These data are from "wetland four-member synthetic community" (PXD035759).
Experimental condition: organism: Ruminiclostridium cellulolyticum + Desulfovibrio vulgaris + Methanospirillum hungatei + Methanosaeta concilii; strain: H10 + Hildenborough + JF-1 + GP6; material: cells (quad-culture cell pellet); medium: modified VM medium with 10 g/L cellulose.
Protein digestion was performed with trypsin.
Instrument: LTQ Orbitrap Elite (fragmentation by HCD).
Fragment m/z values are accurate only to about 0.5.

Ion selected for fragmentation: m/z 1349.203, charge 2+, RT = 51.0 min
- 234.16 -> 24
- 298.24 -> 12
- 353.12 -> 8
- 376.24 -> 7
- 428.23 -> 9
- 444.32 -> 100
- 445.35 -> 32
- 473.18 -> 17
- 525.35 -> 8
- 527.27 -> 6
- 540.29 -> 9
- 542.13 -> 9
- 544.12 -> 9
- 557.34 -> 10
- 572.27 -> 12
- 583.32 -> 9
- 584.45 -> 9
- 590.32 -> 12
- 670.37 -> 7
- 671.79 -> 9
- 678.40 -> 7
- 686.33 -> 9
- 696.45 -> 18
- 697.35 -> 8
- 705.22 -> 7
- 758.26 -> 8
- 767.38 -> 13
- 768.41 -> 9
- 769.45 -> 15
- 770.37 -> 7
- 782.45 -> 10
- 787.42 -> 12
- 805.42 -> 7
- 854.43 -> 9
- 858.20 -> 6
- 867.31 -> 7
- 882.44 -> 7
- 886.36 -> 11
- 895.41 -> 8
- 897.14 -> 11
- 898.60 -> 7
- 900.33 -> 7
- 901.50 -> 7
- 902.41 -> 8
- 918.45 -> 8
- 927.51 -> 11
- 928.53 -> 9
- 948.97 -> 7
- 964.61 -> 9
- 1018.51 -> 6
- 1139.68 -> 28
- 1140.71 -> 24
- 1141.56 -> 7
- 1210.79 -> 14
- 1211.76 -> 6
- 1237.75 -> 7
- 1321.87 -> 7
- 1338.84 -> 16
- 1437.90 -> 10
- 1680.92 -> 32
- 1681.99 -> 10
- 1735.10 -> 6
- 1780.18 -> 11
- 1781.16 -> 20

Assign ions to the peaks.
y2 234.16; y4 444.32; y5 557.34; y7 769.45; y9 927.51; y11 1139.68; y12 1210.79; y13 1338.84; y14 1437.90; y17 1680.92; y18 1780.18; b3 376.24; b5 590.32; b7 805.42; b8 918.45; y5-NH3 540.29; y13-NH3 1321.87; b4-H2O 473.18; b5-H2O 572.27; b6-H2O 686.33; b7-H2O 787.42; b8-H2O 900.33; y4+i 445.35; y7+i 770.37; y11+i 1140.71; y12+i 1211.76; y17+i 1681.99

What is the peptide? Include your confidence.
1) EM[+15.9949]VDVNTIVGDAVQAPDGTVIIPISK [firm]

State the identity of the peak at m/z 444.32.
Peak m/z 444.32 -> y4: the last 4 residues (PISK), charge 1+.

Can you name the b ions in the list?
b3, b5, b7 and b8.